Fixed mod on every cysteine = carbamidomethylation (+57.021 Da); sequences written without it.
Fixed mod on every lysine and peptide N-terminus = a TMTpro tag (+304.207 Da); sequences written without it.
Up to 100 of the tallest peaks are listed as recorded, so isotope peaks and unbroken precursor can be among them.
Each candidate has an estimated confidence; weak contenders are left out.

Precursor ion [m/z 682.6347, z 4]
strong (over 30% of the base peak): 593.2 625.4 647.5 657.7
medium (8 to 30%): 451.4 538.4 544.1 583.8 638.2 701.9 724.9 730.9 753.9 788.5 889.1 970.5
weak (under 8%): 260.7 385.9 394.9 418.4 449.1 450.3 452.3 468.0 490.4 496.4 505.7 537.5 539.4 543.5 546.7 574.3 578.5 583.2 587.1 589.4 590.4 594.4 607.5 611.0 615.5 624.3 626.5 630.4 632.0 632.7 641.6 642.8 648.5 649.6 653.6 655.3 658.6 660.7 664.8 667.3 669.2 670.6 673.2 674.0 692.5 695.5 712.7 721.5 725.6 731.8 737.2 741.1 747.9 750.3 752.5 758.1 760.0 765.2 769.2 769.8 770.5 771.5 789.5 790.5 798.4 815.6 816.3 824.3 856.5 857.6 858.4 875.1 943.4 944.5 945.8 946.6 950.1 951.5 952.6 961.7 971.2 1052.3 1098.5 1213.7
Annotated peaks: 451.4 [y1] | 538.4 [y2] | 625.4 [y3] | 788.5 [y4] | 951.5 [y5] | 583.8 [y12(3+)] | 490.4 [b3(2+)] | 615.5 [b5(2+)] | 673.2 [b6(2+)] | 758.1 [b8(2+)] | 815.6 [b9(2+)] | 544.1 [b9(3+)] | 889.1 [b10(2+)] | 593.2 [b10(3+)] | 970.5 [b11(2+)] | 647.5 [b11(3+)] | 1052.3 [b12(2+)] | 730.9 [b13(3+)] | 701.9 [b7(2+) or b12(3+)] | 452.3 [y1 isotope] | 539.4 [y2 isotope] | 626.5 [y3 isotope] | 789.5 [y4 isotope] | 952.6 [y5 isotope]
Putative peptide: IKEIHDGLDFYYSSK [99%]
Modified residues: only the fixed ones
Elemental formula: C108[13C]21H198N22[15N]6O35
Monoisotopic mass: 2726.5101 Da
Error: -0.1 ppm
Matched intensity: 54%
Neutral mass: 2726.510 Da

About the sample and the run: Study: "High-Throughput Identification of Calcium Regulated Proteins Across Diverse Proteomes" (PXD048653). The sample originates from Homo sapiens. The sample: strain: HEK293T; material: cell lysate, soluble fraction after heating; treatment: thermal gradient 42-62 °C (PISA); fraction: 2. The sample was digested using trypsin. Spectra were recorded on Orbitrap Eclipse using CID fragmentation. Fragments were measured at unit resolution, so match them within 0.5 m/z.